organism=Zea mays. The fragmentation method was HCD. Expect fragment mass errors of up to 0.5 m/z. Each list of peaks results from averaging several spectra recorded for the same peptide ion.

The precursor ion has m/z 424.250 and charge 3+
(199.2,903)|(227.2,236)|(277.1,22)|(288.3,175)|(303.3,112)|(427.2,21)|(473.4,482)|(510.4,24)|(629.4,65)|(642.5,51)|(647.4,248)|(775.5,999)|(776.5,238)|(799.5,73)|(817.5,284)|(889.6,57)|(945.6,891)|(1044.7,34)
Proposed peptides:
1) LLVGLDDELRK, probability 90%
Formula: C56H99N15O18 | Calculated mass: 1269.7293 Da | Cleavages seen: 4 of 10 | Residues the ladder does not order: G4-L5, D6-L9, R10-K11
Annotated peaks:
* 775.5 = y6
* 199.2 = a2
* 945.6 = y8
* 473.4 = y8(2+)
* 776.5 = y6 iso1
* 227.2 = b2
* 303.3 = y2
* 642.5 = y5-H2O
* 1044.7 = y9